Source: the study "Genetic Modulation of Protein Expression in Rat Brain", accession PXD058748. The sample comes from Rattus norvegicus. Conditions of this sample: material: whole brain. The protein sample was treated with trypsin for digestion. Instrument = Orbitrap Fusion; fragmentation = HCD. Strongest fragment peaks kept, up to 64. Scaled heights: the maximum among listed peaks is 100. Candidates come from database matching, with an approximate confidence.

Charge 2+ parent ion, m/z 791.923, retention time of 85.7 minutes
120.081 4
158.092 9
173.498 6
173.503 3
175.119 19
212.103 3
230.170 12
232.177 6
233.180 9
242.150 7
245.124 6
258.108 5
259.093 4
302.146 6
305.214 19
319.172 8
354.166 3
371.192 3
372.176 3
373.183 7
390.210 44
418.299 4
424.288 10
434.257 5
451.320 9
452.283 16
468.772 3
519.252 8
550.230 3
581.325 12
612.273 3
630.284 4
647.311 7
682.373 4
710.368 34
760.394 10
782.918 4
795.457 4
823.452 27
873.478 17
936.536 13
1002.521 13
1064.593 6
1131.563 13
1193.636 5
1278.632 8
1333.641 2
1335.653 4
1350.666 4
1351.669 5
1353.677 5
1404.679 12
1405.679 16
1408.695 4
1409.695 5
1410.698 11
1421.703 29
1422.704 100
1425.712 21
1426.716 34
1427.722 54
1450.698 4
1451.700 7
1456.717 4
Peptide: [TMTpro]-FEEILQEAGSR (confidence 0.99)
Modifications: a TMTpro tag on the N-terminus; Monoisotopic mass: 1581.8323 Da; Cleavages seen: 9 of 10; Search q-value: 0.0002
Marked peaks: 120.081 imm. F, 158.092 y1-NH3, 175.119 y1, 242.150 int(LQ), 245.124 y2-NH3, 258.108 int(QE), 259.093 int(EE), 302.146 y3-NH3, 305.214 whole tag, 319.172 y3, 354.166 int(EEI-H2O), 371.192 int(LQE), 372.176 int(EEI), 373.183 y4-NH3, 390.210 y4, 424.288 a1, 452.283 b1, 519.252 y5, 581.325 b2, 630.284 y6-NH3, 647.311 y6, 682.373 a3, 710.368 b3, 760.394 y7, 782.918 p-H2O^2+, 795.457 a4, 823.452 b4, 873.478 y8, 936.536 b5, 1002.521 y9, 1064.593 b6, 1131.563 y10, 1193.636 b7